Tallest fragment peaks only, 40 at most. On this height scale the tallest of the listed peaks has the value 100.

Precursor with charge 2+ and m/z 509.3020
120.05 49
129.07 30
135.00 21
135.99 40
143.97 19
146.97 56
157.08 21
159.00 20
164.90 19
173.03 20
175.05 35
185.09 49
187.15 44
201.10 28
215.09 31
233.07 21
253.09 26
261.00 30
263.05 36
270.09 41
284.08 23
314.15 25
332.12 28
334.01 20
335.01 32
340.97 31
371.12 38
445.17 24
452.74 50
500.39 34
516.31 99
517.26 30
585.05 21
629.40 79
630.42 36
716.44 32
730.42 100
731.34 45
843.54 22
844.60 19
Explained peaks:
| m/z | ion |
|---|---|
| 120.05 | imm F |
| 146.97 | a2 |
| 157.08 | b2-H2O |
| 175.05 | b2 |
| 185.09 | y1 |
| 270.09 | b3-H2O |
| 314.15 | y2-H2O |
| 332.12 | y2 |
| 371.12 | b4-H2O |
| 445.17 | y3 |
| 500.39 | precursor-H2O^2+ |
| 516.31 | y4 |
| 517.26 | y4 M+1 |
| 629.40 | y5 |
| 630.42 | y5 M+1 |
| 730.42 | y6 |
| 731.34 | y6 M+1 |
| 843.54 | y7 |
Top hit: SSLTLALFR[+10.0083] - 99%
Mods: a heavy SILAC label on R9 | Formula: C40[13C]6H78N8[15N]4O13 | Theoretical neutral mass: 1016.5894 Da | Intensity explained: 57% | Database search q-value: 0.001 | Source protein: Metal resistance protein YCF1 (YCF1, P39109) | Location: 1313-1321 | Taxon: Saccharomyces cerevisiae | Observed mass: 1016.589 Da | Order taken from the database: none

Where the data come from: Sample origin: Saccharomyces cerevisiae. The study asks whether the conserved aspartic protease Ddi1 helps repair DNA-protein crosslinks in budding yeast. Chromatin from yeast lacking WSS1 and DDI1, complemented with either wild-type DDI1 or the protease-dead ddi1-D220A and treated with hydroxyurea, was compared by SILAC proteomics. Sample details: material: chromatin fraction. The proteins were cleaved with trypsin. Instrument: Orbitrap Fusion; fragmentation: HCD. MS2 resolution: low (0.5 m/z tolerance).